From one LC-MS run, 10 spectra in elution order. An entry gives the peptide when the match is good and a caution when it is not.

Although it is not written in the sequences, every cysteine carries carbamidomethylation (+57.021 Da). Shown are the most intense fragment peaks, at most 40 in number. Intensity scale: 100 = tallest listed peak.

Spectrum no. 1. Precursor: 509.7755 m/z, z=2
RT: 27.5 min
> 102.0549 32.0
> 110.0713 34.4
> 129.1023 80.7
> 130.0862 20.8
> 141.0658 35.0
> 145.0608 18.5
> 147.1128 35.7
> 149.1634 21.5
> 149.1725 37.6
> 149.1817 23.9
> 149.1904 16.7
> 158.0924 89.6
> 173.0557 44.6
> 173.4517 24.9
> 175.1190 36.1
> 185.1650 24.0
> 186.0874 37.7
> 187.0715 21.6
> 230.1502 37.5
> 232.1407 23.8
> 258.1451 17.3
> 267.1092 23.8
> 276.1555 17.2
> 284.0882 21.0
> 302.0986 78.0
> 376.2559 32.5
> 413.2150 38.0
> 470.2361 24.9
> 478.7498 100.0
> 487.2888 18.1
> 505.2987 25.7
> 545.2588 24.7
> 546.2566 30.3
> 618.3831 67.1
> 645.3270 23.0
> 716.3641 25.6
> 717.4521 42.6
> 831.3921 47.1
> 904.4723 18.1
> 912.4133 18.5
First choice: unknown

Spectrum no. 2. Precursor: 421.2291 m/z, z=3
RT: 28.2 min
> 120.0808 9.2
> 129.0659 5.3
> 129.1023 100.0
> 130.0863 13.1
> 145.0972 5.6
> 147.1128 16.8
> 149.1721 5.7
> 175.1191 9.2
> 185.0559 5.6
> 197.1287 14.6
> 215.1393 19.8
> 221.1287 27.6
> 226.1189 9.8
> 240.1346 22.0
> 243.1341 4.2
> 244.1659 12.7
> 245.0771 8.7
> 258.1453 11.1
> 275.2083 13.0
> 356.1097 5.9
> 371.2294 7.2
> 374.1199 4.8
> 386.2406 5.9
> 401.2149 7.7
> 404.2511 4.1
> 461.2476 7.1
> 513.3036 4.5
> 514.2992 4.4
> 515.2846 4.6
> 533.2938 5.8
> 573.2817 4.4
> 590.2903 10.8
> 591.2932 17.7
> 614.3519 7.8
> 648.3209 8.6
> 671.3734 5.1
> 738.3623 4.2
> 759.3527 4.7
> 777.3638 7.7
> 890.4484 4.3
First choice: IKEIEDEEKK as its M+1 isotope
Match confidence: 0.90
Fragment ions: {"y1-H2O": 129.1023, "y1-NH3": 130.0863, "y1": 147.1128, "y4-H2O++": 258.1453, "y2": 275.2083, "int(EDE-H2O)": 356.1097, "b3": 371.2294, "int(EDE)": 374.1199, "y3-H2O": 386.2406, "y3": 404.2511, "y4-H2O": 515.2846, "y4": 533.2938, "y5": 648.3209, "y6-H2O": 759.3527, "y6": 777.3638, "y7": 890.4484}

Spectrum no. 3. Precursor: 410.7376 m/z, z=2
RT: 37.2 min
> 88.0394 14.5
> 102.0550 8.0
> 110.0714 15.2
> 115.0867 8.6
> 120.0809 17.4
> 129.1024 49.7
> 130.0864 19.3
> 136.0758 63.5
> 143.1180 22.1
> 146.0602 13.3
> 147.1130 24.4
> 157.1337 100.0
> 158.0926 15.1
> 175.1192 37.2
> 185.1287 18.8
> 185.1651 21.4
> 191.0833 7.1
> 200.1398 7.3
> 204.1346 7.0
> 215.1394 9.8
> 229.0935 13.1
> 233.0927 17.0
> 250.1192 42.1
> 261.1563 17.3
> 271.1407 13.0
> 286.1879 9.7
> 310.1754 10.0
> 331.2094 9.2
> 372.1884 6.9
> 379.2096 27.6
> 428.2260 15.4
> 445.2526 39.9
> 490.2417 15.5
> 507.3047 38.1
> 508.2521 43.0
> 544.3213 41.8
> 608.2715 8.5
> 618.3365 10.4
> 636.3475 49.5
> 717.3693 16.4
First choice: ALEGFRK
Match confidence: 0.60
Fragment ions: {"immonium E": 102.0550, "immonium F": 120.0809, "y1-H2O": 129.1024, "y1-NH3": 130.0864, "y1": 147.1130, "a2": 157.1337, "b2": 185.1287, "y2-NH3": 286.1879, "int(EGFR)": 490.2417, "y4": 507.3047, "y5-H2O": 618.3365, "y5": 636.3475}

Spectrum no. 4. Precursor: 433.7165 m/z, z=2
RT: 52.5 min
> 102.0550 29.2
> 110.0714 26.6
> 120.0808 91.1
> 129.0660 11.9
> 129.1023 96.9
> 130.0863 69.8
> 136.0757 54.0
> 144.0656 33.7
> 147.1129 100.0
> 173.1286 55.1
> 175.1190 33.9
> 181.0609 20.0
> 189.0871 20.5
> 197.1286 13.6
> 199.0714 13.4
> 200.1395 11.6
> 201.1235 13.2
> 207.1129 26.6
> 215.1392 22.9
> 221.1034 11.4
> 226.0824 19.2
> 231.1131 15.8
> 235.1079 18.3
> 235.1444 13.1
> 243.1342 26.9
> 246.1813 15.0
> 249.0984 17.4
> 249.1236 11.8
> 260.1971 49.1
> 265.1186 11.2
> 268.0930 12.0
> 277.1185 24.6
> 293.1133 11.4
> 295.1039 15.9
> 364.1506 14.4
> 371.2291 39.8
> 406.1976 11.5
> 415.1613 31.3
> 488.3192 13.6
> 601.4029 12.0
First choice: ENSFELK
Match confidence: 0.30
Fragment ions: {"a1": 102.0550, "immonium F": 120.0808, "y1-H2O": 129.1023, "y1-NH3": 130.0863, "y1": 147.1129, "b2-H2O": 226.0824, "y2": 260.1971, "int(SFE)": 364.1506, "y3-H2O": 371.2291}

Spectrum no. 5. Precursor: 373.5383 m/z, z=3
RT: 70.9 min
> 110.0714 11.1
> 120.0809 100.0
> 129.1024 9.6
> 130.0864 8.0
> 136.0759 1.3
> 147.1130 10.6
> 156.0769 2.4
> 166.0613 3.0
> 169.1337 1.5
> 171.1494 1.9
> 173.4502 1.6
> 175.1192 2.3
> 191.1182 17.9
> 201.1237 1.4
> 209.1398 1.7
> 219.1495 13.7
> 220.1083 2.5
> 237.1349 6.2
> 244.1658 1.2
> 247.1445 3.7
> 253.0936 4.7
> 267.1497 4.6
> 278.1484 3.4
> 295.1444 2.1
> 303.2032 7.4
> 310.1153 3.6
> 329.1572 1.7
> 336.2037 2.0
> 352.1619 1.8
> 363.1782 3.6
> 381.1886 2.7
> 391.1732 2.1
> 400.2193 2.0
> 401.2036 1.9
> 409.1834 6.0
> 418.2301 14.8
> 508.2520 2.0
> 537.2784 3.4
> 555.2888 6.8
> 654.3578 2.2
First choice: AFFVVHDGVK
Match confidence: 0.99
Fragment ions: {"immonium H": 110.0714, "immonium F": 120.0809, "y1-H2O": 129.1024, "y1-NH3": 130.0864, "y1": 147.1130, "a2": 191.1182, "int(VH-CO)": 209.1398, "int(FV-CO)": 219.1495, "int(VH)": 237.1349, "int(FV)": 247.1445, "int(HD)": 253.0936, "int(FF-CO)": 267.1497, "y5++": 278.1484, "int(FF)": 295.1444, "y3": 303.2032, "int(HDG)": 310.1153, "int(VVH)": 336.2037, "int(VHD)": 352.1619, "y4-H2O": 400.2193, "y4-NH3": 401.2036, "int(VHDG)": 409.1834, "y4": 418.2301, "y5-H2O": 537.2784, "y5": 555.2888, "y6": 654.3578}

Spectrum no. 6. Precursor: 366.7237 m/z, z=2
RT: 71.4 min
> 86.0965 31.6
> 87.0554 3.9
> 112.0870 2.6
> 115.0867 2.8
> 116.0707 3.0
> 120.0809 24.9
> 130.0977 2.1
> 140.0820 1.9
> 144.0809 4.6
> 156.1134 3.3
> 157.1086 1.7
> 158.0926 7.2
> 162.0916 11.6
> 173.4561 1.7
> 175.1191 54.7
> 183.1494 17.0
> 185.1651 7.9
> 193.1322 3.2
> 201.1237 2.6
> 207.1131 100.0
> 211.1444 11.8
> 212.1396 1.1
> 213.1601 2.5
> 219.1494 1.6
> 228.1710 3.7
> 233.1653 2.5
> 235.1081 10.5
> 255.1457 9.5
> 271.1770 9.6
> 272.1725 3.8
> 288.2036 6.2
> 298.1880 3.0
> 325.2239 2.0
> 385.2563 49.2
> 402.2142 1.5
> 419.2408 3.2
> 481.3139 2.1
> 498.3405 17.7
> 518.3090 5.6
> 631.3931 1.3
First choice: unassigned

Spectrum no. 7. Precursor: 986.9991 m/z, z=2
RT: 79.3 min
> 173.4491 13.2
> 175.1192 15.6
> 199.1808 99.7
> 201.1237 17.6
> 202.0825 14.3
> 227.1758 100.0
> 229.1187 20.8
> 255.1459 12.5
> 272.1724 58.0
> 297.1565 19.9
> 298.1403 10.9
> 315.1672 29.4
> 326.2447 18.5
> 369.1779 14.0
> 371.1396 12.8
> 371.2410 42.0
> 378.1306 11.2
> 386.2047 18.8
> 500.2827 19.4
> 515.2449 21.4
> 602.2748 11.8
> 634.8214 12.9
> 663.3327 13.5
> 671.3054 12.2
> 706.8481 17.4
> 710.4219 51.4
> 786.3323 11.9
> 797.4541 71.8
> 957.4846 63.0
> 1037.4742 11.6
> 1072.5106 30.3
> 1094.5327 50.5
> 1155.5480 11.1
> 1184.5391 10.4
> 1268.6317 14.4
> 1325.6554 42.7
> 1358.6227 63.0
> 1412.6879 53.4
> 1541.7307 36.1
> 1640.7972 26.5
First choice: unassigned

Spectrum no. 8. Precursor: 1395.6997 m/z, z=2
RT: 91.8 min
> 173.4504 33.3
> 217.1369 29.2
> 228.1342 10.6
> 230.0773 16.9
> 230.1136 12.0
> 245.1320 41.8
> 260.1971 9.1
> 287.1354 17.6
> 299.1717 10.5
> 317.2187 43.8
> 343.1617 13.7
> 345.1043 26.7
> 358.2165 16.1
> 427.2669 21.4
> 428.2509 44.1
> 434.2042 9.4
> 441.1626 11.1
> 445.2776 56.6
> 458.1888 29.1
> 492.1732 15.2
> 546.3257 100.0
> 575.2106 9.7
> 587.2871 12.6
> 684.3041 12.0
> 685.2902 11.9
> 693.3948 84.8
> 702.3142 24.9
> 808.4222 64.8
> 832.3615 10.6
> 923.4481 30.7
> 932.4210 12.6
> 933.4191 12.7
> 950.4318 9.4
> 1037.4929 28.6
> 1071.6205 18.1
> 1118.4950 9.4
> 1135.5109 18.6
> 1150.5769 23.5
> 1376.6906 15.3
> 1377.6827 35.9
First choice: none found

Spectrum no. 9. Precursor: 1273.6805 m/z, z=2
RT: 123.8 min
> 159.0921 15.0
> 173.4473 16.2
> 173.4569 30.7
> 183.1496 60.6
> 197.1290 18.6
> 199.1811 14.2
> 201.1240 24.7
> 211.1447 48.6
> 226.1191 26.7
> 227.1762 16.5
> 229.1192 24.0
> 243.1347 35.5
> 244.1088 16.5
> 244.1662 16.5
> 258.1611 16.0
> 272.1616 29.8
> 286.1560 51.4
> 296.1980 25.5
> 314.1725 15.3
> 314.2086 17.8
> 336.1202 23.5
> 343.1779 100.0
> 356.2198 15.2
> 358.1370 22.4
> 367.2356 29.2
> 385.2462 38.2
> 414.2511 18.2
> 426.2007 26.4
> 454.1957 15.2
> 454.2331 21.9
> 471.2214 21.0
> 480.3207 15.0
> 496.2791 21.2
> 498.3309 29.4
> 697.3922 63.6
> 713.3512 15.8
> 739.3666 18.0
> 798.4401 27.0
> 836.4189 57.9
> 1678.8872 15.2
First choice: not identified

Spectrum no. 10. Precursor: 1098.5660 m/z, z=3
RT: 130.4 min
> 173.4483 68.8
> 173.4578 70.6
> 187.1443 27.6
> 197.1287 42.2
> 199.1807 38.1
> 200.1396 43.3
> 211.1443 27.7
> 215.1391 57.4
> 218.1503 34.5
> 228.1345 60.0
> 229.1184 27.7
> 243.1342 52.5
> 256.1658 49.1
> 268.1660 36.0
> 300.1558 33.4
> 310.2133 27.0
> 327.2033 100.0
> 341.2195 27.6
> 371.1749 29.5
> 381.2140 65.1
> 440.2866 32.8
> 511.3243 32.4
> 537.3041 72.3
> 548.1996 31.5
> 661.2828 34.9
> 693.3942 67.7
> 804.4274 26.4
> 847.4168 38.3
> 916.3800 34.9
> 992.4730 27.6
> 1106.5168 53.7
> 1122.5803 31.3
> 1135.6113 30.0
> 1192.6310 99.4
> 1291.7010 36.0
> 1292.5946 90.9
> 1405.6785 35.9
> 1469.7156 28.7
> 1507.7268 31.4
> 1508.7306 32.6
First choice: GVVAIASEGTTFNGGNATIELVGSNIQGVGVYAK
Match confidence: 0.90
Fragment ions: {"y2-H2O": 200.1396, "y2": 218.1503, "b3": 256.1658, "b4": 327.2033, "y3": 381.2140, "b5": 440.2866, "b6": 511.3243, "y5": 537.3041, "y7": 693.3942, "y8-NH3": 804.4274, "y11": 1135.6113, "y12": 1192.6310, "y13": 1291.7010}

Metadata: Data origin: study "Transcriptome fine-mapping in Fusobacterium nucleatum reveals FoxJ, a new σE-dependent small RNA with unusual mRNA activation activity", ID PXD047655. Sample origin: Fusobacterium nucleatum subsp. nucleatum ATCC 23726. Recorded for this sample: strain: ATCC 23726; material: cells; genome: NZ_CP028109.1. The enzyme used for digestion was trypsin. Fragmentation by HCD; spectra measured on Orbitrap Fusion.